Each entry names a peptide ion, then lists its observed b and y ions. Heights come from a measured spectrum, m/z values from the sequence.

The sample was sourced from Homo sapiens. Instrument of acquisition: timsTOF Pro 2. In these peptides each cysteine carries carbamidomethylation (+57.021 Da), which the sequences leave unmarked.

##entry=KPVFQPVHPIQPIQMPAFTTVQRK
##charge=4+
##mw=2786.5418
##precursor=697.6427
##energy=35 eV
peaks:
950.542[100] y8+
684.893[90] b12++
805.464[66] b14++
524.301[63] y9++
589.821[61] y10++
732.436[54] y6+
653.850[53] y11++
955.029[51] b17++
919.511[50] b16++
1047.595[44] y9+
870.985[43] b15++
741.435[43] b13++
1028.564[41] b18++
1030.583[40] b9+
600.350[38] b5+
631.389[37] y5+
879.490[37] y15++
572.337[36] b10++
636.367[35] b11++
933.531[34] b8+
1178.635[34] y10+
1094.607[32] y19++
796.472[31] b7+
1271.726[29] b11+
879.505[28] y7+
1281.704[28] y22++
1419.778[15] y12+

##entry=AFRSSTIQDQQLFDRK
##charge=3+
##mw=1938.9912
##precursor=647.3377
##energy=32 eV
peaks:
678.393[100] y5+
303.214[89] y2+
567.781[83] b10++
631.810[81] b11++
446.238[80] b8++
503.751[68] b9++
462.246[68] b4+
1006.495[68] b9+
891.468[66] b8+
763.410[63] b7+
403.730[63] y6++
934.510[60] y7+
418.241[58] y3+
467.759[57] y7++
806.452[52] y6+
565.309[50] y4+
650.326[48] b6+
549.278[46] b5+
1049.537[41] y8+
1134.554[37] b10+
688.352[32] b12++
1177.596[31] y9+
696.367[20] y11++

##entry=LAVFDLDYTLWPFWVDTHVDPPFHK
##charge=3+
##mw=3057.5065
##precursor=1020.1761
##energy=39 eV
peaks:
774.403[100] b7+
625.346[72] y5+
596.791[67] y10++
740.373[60] y6+
546.292[56] b5+
646.325[56] y11++
839.441[56] y7+
937.467[51] b8+
1314.644[50] b22++
954.465[48] y15++
861.425[47] y14++
1314.632[46] y21++
1151.598[45] b10+
1388.178[45] b23++
1061.531[44] y17++
1143.062[44] y18++
1011.007[42] y16++
284.172[38] y2+
1200.576[37] y19++
659.376[34] b6+
1217.591[34] b20++
1038.514[32] b9+
1257.118[30] y20++
431.265[27] b4+
1388.166[25] y22++
528.293[21] y4+
185.128[20] b2+
284.197[18] b3+
1337.678[12] b11+
1473.219[5] y24++

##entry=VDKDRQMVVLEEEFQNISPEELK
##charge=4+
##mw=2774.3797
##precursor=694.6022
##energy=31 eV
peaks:
702.367[100] y6+
980.975[91] b16++
308.171[79] y5++
657.348[76] b11++
721.869[72] b12++
437.216[70] b7++
929.494[61] y8+
465.251[60] y8++
859.925[60] b14++
602.814[54] y10++
786.390[49] b13++
260.197[47] y2+
1571.773[47] b13+
518.282[46] y4+
1057.552[45] y9+
615.335[37] y5+
972.493[37] b8+
815.451[32] y7+
486.750[24] b8++
1442.731[20] b12+
1071.562[11] b9+

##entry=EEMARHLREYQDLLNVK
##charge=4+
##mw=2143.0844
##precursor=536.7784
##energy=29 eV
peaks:
576.783[100] b9++
473.308[85] y4+
586.392[81] y5+
434.211[79] b7++
695.888[57] y11++
764.418[53] y12++
836.399[51] b13++
639.346[48] y10++
360.224[47] y3+
701.419[47] y6+
779.857[46] b12++
246.181[45] y2+
949.963[45] b15++
561.295[45] y9++
829.478[41] y7+
992.541[40] y8+
892.941[35] b14++
943.507[35] y15++
722.344[34] b11++
754.330[33] b6+
617.271[28] b5+

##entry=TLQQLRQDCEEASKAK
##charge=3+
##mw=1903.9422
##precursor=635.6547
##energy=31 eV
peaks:
845.912[100] y14++
492.267[84] b8++
471.256[63] b4+
434.754[62] b7++
717.854[62] y12++
661.312[60] y11++
584.340[56] b5+
215.139[55] b2+
983.527[52] b8+
902.455[51] y15++
740.441[51] b6+
762.399[49] y7+
343.198[48] b3+
781.883[48] y13++
636.804[43] b10++
868.500[43] b7+
1037.457[34] y9+
504.314[34] y5+
461.719[24] y8++
922.430[21] y8+
633.357[17] y6+

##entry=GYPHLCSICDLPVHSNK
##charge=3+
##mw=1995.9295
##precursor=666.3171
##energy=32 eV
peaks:
535.258[100] y9++
681.368[100] y6+
341.188[85] y6++
544.736[75] b9++
602.250[71] b10++
928.435[70] b8+
825.382[60] b14++
1088.465[59] b9+
840.403[56] y14++
397.730[53] y7++
909.479[50] y8+
771.874[48] y13++
728.318[47] b6+
868.898[47] b15++
635.316[44] y11++
1203.492[42] b10+
925.919[41] b16++
584.315[39] y5+
568.288[37] b5+
591.800[37] y10++
485.247[36] y4+
1182.594[35] y10+
1542.740[34] y13+
794.452[30] y7+
1316.576[29] b11+
348.188[25] y3+
707.318[24] b12++
1069.510[22] y9+
715.332[21] y12++
888.930[21] y15++
815.350[16] b7+
1269.626[14] y11+
464.721[8] b8++

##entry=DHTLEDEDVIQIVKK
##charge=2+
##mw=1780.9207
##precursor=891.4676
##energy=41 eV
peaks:
596.267[100] b5+
253.093[91] b2+
615.419[86] y5+
827.571[84] y7+
1408.659[64] b12+
1315.710[55] y11+
728.503[42] y6+
955.364[41] b8+
1186.668[22] y10+
1167.516[20] b10+

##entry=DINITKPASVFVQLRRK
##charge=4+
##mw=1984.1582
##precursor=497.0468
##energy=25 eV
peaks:
650.896[100] y11++
765.467[43] y13++
523.335[28] y8++
602.370[22] y10++
643.361[20] b12++
343.161[19] b3+
714.944[15] y12++
566.851[12] y9++
1132.695[12] y9+
473.801[6] y7++

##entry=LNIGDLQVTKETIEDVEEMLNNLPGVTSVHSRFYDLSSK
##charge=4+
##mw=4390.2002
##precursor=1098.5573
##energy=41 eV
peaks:
1061.040[100] y19++
835.436[59] b15++
1117.582[47] y20++
1004.018[35] y18++
1306.660[34] b23++
890.455[33] y16++
656.859[31] b12++
1183.102[29] y21++
1250.118[29] b22++
946.997[28] y17++
1014.013[26] b18++
754.409[25] b7+
1136.075[25] b20++
626.351[24] b6+
1079.533[22] b19++
1312.145[22] y23++
949.491[20] b17++
1247.623[19] y22++
1082.620[17] b10+
954.525[12] b9+
712.351[9] y6+
853.478[7] b8+
884.970[3] b16++